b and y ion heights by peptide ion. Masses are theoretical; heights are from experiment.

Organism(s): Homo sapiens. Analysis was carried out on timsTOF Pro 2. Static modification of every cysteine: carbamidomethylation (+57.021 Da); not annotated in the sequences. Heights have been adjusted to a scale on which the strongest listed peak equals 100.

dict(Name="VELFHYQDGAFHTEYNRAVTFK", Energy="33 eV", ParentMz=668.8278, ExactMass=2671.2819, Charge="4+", mz=np.array([229.118, 342.202, 395.200, 516.743, 565.334, 580.772, 614.820, 626.330, 683.349, 756.883, 789.393, 792.402, 820.913, 878.426, 942.455, 1023.987, 1054.485, 1092.516, 1228.632]), rel=np.array([82, 57, 5, 64, 23, 82, 92, 32, 46, 79, 100, 85, 52, 77, 48, 57, 5, 47, 18]), annotation=["b2", "b3", "b6++", "b8++", "y5", "b10++", "y10++", "b5", "y11++", "y12++", "b6", "y13++", "y14++", "y15++", "y16++", "y17++", "b17++", "y18++", "y10"])

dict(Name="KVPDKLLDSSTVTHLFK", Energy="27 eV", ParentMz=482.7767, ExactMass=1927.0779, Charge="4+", mz=np.array([272.666, 294.181, 323.190, 341.218, 372.724, 397.760, 407.265, 423.248, 440.250, 455.274, 466.764, 498.790, 510.280, 542.306, 544.324, 567.793, 568.345, 592.830, 624.335, 642.364, 645.372, 680.877, 681.429, 692.888, 744.440, 744.925, 794.513, 802.438, 845.488, 850.965, 932.520, 1019.552, 1134.579, 1247.663, 1360.747]), rel=np.array([18, 19, 27, 17, 20, 14, 16, 19, 11, 15, 25, 14, 23, 13, 26, 15, 18, 14, 33, 21, 100, 19, 14, 17, 54, 20, 10, 23, 41, 13, 17, 10, 7, 14, 10]), annotation=["y4++", "y2", "y5++", "b6++", "y6++", "b7++", "y3", "y7++", "b4", "b8++", "y8++", "b9++", "y9++", "b10++", "y4", "y10++", "b5", "b11++", "y11++", "b12++", "y5", "y12++", "b6", "b13++", "y6", "y13++", "b7", "y14++", "y7", "y15++", "y8", "y9", "y10", "y11", "y12"])

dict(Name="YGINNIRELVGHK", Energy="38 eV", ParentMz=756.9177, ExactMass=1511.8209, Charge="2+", mz=np.array([221.092, 284.172, 334.176, 341.193, 440.262, 448.219, 553.346, 562.262, 675.346, 831.447, 838.489, 1065.616, 1073.574, 1172.642, 1179.659, 1229.664, 1366.723]), rel=np.array([100, 62, 54, 95, 43, 66, 48, 47, 51, 48, 32, 46, 25, 41, 34, 68, 24]), annotation=["b2", "y2", "b3", "y3", "y4", "b4", "y5", "b5", "b6", "b7", "y7", "y9", "b9", "b10", "y10", "b11", "b12"])

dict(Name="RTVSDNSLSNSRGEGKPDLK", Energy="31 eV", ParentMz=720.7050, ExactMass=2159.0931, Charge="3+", mz=np.array([260.197, 472.277, 801.416, 950.959, 951.979]), rel=np.array([100, 25, 94, 63, 89]), annotation=["y2", "y4", "y15++", "b18++", "y18++"])

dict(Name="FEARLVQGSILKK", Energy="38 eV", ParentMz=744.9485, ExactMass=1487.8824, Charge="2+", mz=np.array([275.208, 388.292, 501.376, 588.408, 617.341, 645.429, 716.409, 773.488, 844.468, 872.556, 988.521, 1101.605, 1141.742, 1214.689, 1342.784]), rel=np.array([85, 82, 81, 55, 19, 48, 42, 53, 59, 75, 60, 76, 50, 100, 63]), annotation=["y2", "y3", "y4", "y5", "b5", "y6", "b6", "y7", "b7", "y8", "b9", "b10", "y10", "b11", "b12"])